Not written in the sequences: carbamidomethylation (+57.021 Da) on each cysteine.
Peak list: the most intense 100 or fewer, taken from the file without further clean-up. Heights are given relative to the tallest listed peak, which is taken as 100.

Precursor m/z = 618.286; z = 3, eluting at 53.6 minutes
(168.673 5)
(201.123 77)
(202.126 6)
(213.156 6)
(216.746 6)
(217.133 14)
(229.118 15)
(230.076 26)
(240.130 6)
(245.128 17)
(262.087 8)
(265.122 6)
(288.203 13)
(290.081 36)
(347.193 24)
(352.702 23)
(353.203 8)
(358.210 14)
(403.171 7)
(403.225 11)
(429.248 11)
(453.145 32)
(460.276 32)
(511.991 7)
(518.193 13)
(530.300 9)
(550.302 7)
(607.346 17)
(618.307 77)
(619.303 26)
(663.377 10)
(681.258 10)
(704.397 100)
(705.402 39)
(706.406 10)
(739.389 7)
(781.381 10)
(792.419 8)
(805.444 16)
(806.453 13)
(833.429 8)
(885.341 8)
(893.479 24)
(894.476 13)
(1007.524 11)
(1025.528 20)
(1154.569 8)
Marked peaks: 347.193 -> y3; 460.276 -> y4; 607.346 -> y5; 704.397 -> y6; 352.702 -> y6²⁺; 805.444 -> y7; 403.225 -> y7²⁺; 1025.528 -> y9; 229.118 -> b2; 518.193 -> b4; 681.258 -> b5; 885.341 -> b7; 1007.524 -> y9-H2O; 201.123 -> a2; 217.133 -> int. PF-CO; 245.128 -> int. PF; 262.087 -> int. CE-CO; 290.081 -> int. CE; 358.210 -> int. PFL; 429.248 -> int. PFLA; 453.145 -> int. CEY; 202.126 -> a2 13C; 353.203 -> y6²⁺ 13C; 705.402 -> y6 13C; 706.406 -> y6 13C2; 806.453 -> y7 13C
Peptide: DICEYFGYTPFLAEK [0.99]
PTMs: only the fixed ones
Matched intensity: 67%
Backbone bonds with an ion: 10 of 14
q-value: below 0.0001
Taxon: Saccharomyces cerevisiae

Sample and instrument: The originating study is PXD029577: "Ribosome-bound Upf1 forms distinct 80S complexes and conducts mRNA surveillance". Sample organism: Saccharomyces cerevisiae. RNase I-digested lysates; anti-FLAG immunopurification of ribosomes; sucrose cushion pelleting; short SDS-PAGE, in-gel trypsin digestion; nanoLC C18 reversed-phase, 60 min gradient; data-dependent HCD MS/MS on Orbitrap Fusion Lumos or Q Exactive. Recorded for this sample: method: Orbitrap Fusion Lumos, C-terminal FLAG tag dataset. Peptides were generated by digestion with trypsin.